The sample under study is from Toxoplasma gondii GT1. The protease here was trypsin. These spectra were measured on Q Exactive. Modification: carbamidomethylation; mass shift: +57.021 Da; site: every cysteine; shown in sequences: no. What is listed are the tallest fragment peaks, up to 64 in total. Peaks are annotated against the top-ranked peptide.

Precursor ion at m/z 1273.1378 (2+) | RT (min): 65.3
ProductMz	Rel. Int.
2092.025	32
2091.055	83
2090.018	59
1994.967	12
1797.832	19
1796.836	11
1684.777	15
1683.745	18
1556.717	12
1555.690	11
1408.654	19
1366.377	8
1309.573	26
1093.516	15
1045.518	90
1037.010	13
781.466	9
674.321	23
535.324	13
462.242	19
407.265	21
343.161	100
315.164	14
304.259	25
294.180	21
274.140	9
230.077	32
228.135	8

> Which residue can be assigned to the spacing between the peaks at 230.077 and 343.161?
The peaks are 113.084 apart, matching leucine or isoleucine (L/I) with residue mass 113.084.

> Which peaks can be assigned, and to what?
462.242 y3+, 674.321 y5+, 1093.516 y9+, 1309.573 y11+, 1408.654 y12+, 1555.690 y13+, 1683.745 y14+, 1796.836 y15+, 2090.018 y18+, 1045.518 y18++, 230.077 b2+, 343.161 b3+, 1037.010 y18-NH3++, 315.164 a3+, 294.180 int. PPV, 407.265 int. LPPV, 535.324 int. PPVIQ, 1797.832 y15+ isotope

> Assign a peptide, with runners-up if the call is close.
NDILPPVIQFVSENFASPDWTR
Certainty: very strong

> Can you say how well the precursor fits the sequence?
The calculated m/z comes out at 1273.1397, for an error of -1.5 ppm.

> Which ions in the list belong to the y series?
y3, y5, y9, y11, y12, y13, y14, y15 and y18.

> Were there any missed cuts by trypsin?
None were missed.